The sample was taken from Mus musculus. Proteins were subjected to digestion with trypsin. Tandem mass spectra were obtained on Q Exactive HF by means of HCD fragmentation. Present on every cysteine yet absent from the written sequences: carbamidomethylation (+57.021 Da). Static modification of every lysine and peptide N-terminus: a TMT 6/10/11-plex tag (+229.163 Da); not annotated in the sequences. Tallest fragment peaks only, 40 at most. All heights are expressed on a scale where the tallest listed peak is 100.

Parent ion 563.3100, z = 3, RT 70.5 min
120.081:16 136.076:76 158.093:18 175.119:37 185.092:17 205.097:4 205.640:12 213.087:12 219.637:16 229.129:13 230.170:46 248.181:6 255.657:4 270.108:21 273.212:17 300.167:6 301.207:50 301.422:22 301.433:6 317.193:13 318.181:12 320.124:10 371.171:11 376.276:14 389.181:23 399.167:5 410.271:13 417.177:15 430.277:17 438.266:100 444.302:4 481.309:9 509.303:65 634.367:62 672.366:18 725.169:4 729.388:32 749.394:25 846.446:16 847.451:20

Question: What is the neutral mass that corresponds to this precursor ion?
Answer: 1686.908 Da, from (m/z − 1.00728) × 3.

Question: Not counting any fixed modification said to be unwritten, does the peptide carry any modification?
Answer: No, nothing to report.

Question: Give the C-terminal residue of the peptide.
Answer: Residue: arginine (R).

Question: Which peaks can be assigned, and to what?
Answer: 120.081 -> Imm-F | 136.076 -> Imm-Y | 158.093 -> y(1)-NH3 | 175.119 -> y(1) | 185.092 -> int PD-CO | 205.097 -> int GF | 213.087 -> int PD | 219.637 -> b(2)++ | 229.129 -> y(2)-NH3 | 230.170 -> intact tag | 270.108 -> int PDG | 273.212 -> a(1) | 300.167 -> y(3)-NH3 | 301.207 -> b(1) | 317.193 -> y(3) | 318.181 -> int GFL | 320.124 -> int DGF | 410.271 -> a(2) | 417.177 -> int PDGF | 430.277 -> y(4) | 438.266 -> b(2) | 481.309 -> a(3) | 509.303 -> b(3) | 634.367 -> y(6) | 672.366 -> b(4) | 729.388 -> b(5) | 749.394 -> y(7) | 846.446 -> y(8)

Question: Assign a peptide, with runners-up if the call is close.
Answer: AHAYGLPDGFLAAR (0.99)

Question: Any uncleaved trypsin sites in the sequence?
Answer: It has none.

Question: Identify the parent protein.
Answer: Frmpd3 (Frmpd3, A0A3G0YW97), residues 1589 to 1602.

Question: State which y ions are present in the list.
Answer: y1, y3, y4, y6, y7 and y8.

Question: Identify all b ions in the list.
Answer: b1, b2, b3, b4 and b5.